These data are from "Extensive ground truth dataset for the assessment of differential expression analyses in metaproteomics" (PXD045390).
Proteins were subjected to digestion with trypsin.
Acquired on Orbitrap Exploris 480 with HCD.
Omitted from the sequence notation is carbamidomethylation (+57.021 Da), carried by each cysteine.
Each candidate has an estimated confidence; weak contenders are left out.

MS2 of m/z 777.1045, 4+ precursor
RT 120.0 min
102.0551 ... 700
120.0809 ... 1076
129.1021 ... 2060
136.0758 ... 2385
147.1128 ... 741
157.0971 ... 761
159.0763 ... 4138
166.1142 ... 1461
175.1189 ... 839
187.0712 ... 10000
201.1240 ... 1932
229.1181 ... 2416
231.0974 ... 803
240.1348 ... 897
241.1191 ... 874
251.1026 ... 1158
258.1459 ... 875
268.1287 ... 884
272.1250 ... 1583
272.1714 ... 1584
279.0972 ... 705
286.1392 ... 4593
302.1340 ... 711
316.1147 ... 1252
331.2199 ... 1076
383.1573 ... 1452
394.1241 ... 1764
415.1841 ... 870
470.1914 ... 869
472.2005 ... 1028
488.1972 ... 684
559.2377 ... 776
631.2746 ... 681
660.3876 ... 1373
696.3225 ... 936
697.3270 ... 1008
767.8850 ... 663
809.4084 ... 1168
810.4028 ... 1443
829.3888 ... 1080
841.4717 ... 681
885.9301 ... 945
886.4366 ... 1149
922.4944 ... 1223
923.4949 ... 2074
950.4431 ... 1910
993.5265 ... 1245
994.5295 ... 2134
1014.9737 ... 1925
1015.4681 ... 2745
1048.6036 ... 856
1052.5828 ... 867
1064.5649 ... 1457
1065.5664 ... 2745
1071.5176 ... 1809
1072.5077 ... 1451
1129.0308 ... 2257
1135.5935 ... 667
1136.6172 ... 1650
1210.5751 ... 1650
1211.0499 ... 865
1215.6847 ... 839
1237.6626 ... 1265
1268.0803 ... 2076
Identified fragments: 175.1189 is y1 | 331.2199 is y2 | 166.1142 is y2++ | 829.3888 is y13++ | 885.9301 is y14++ | 950.4431 is y15++ | 1014.9737 is y16++ | 1071.5176 is y17++ | 1129.0308 is y18++ | 1210.5751 is y19++ | 1268.0803 is y20++ | 187.0712 is b2 | 286.1392 is b3 | 415.1841 is b4 | 472.2005 is b5 | 1015.4681 is y8-H2O | 268.1287 is b3-H2O | 159.0763 is a2 | 258.1459 is a3 | 129.1021 is internal GV-CO | 157.0971 is internal GV | 201.1240 is internal VE-CO | 229.1181 is internal VE | 231.0974 is internal TE | 251.1026 is internal DY-CO | 272.1250 is internal GVD | 279.0972 is internal DY | 394.1241 is internal DYD | 102.0551 is E immonium | 136.0758 is Y immonium | 886.4366 is y14++ M+1
Candidate: DAVEGVDYDLEELTHVWTETNDQDRR (confidence 0.99)
Mods: none
Elemental formula: C131H197N37O51
Error: -2.3 ppm
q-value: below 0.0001